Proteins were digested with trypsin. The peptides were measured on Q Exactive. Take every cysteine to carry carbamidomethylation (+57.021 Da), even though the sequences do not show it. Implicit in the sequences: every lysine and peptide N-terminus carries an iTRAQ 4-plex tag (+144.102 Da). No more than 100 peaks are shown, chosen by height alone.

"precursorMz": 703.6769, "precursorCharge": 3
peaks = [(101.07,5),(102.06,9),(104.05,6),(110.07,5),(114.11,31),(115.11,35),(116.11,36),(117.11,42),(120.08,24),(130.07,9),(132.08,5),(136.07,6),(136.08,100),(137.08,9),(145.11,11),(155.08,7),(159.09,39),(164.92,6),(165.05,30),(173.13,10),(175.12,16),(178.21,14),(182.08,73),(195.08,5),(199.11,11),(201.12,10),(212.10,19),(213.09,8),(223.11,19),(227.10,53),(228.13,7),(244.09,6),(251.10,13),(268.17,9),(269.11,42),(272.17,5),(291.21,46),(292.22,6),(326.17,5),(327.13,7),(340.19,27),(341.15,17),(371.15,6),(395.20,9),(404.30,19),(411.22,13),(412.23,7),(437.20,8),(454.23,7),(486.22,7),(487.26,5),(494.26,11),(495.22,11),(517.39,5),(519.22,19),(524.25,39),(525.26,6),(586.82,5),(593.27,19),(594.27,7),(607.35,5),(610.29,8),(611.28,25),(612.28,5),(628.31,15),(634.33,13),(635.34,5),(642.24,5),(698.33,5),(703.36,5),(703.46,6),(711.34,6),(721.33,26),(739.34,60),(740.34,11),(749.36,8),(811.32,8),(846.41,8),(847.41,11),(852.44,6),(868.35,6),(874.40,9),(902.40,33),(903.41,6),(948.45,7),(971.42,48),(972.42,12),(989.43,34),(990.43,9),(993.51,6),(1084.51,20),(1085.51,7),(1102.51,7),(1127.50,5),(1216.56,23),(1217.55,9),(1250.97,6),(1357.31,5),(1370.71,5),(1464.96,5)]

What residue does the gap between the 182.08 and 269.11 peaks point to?
The separation is 87.03, consistent with serine (S) at residue mass 87.03.

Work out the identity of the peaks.
182.08  y1 +Y
269.11  y2 +S
395.20  b2 +SY
524.25  b3 +E
611.28  b4 +S
739.34  b5 +Q
902.40  b6 +Y
989.43  b7 +S
1102.51  b8 +I
1216.56  b9 +N
251.10  y2-H2O
593.27  b4-H2O
721.33  b5-H2O
971.42  b7-H2O
1084.51  b8-H2O
711.34  a5
874.40  a6
173.13  internal-SI-CO
199.11  internal-PE-CO
201.12  internal-SI
212.10  internal-NP
227.10  internal-PE
228.13  internal-IN
340.19  internal-PEL
341.15  internal-NPE
411.22  internal-PELA
454.23  internal-INPE
101.07  immonium Q
102.06  immonium E
136.08  immonium Y
145.11  whole tag
114.11  reporter ion
115.11  reporter ion
116.11  reporter ion
117.11  reporter ion
137.08  immonium Y M+1
412.23  internal-PELA M+1
594.27  b4-H2O M+1
612.28  b4 M+1
740.34  b5 M+1
903.41  b6 M+1
972.42  b7-H2O M+1
990.43  b7 M+1
1085.51  b8-H2O M+1
1217.55  b9 M+1

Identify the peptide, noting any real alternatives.
SYESQYSINPELATLSY (confidence 99%)

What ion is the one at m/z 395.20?
Ion: b2. m/z: 395.20. Corresponds to the first 2 residues (SY), charge 1+.